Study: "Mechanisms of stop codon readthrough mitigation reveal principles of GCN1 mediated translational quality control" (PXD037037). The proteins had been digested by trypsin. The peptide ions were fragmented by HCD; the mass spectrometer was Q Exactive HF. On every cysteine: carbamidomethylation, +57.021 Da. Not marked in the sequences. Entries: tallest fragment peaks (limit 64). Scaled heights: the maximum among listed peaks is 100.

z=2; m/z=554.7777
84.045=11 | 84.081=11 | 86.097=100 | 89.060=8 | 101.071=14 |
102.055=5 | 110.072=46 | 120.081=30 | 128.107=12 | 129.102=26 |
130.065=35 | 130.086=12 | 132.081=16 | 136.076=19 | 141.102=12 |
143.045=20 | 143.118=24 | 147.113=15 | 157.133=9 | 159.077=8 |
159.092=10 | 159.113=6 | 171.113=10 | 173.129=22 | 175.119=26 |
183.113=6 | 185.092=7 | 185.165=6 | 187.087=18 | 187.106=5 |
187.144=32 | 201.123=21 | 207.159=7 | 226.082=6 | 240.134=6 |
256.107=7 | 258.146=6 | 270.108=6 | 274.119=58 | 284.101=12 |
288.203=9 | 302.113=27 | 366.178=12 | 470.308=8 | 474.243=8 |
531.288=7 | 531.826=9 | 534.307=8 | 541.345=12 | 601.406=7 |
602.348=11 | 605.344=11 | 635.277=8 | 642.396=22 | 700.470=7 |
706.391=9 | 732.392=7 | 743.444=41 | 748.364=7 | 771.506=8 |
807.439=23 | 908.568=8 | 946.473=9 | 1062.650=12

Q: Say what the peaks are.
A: y1+ +R (175.12), y2+ +L (288.20), y4+ +VM(ox) (534.31), y5+ +A (605.34), y6+ +T (706.39), y7+ +T (807.44), b2+ +DW (302.11), y4-CH4SO+ (470.31), y5-CH4SO+ (541.35), y6-CH4SO+ (642.40), y7-CH4SO+ (743.44), b2-H2O+ (284.10), a2+ (274.12), imm L/I (86.10), imm W (159.09)

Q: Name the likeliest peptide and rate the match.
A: DWTTAVM(ox)LR
Match probability: 99%

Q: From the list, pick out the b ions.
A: b2.

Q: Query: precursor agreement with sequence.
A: Calculation gives m/z 554.7764, hence an error of +2.3 ppm.